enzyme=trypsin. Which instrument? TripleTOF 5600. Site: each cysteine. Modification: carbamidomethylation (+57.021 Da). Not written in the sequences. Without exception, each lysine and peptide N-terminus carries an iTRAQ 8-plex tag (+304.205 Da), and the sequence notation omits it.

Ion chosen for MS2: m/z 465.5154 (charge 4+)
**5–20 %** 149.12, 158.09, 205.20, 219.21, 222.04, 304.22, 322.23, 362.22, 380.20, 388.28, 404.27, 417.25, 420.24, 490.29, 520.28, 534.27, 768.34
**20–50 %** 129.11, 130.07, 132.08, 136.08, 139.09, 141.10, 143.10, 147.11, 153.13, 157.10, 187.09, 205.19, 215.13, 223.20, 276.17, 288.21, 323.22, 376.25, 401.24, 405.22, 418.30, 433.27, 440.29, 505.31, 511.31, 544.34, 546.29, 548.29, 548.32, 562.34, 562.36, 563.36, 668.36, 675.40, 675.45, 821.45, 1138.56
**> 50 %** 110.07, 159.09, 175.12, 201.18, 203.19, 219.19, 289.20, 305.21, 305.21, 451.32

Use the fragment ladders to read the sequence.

The precursor appears at m/z 465.5154 with charge 4+; its neutral mass is 1858.032 Da.

y series, reading in from the C-terminus, initial value water plus a proton (19.018):
y1 175.12: +156.10 = R
y2 288.21: +113.09 = L/I
y3 417.25: +129.04 = E
y4 546.29: +129.04 = E
From the final y ion to the full peptide (MH+): 1312.75 = a stretch of undetermined residues

b ions: N-terminus first, starting mass one proton (1.007):
b1 376.25: +375.24 = A with the terminal +304.21
b2 433.27: +57.02 = G
b3 548.29: +115.02 = D

Given the precursor mass, the b ion at 548.29 and the y ion at 546.29 break bonds that are 765.47 apart: a stretch of undetermined residues

Partial sequence: AGD(765.47 Da)EELR. Leu and Ile weigh the same, so both are written L.

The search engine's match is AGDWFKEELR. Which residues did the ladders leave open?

Gap 765.47 -> WFK[iTRAQ8plex] (765.448)
The whole peptide comes to 1858.020 Da, against 1858.032 measured.

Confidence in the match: 0.90
Annotation: 158.09 = y_1-17, 159.09 = immonium W, 175.12 = y_1, 288.21 = y_2, 305.21 = cleaved tag, 376.25 = b_1, 417.25 = y_3, 433.27 = b_2, 546.29 = y_4, 548.29 = b_3